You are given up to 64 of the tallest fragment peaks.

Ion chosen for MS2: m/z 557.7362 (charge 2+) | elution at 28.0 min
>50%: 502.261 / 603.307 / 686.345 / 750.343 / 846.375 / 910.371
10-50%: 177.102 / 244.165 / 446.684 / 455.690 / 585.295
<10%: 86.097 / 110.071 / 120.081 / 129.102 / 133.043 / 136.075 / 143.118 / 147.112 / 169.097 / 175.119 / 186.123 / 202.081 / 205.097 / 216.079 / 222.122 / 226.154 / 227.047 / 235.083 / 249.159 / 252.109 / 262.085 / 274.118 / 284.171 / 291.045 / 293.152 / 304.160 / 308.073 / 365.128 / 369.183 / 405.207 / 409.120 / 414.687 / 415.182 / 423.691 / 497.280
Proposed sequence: GFC(cam)M(ox)TPTER (confident)
PTMs: carbamidomethylation on C3 and oxidation on M4 | Monoisotopic mass: 1113.4583 Da | Explained intensity: 88% | Cleavages seen: 7 of 8
Fragment ions: 120.081 Imm-F, 133.043 Imm-C(cam), 175.119 y1, 177.102 a2, 205.097 b2, 293.152 y5-H2O(2+), 304.160 y2, 308.073 int C(cam)M(ox), 365.128 b3, 405.207 y3, 409.120 int C(cam)M(ox)T, 423.691 y7-CH4SO(2+), 446.684 y7-H2O(2+), 455.690 y7(2+), 502.261 y4, 585.295 y5-H2O, 603.307 y5, 686.345 y6-CH4SO, 750.343 y6, 846.375 y7-CH4SO, 910.371 y7

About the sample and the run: Source species: Solanum tuberosum. Protease for the digest: trypsin. Note that the instrument was Q Exactive.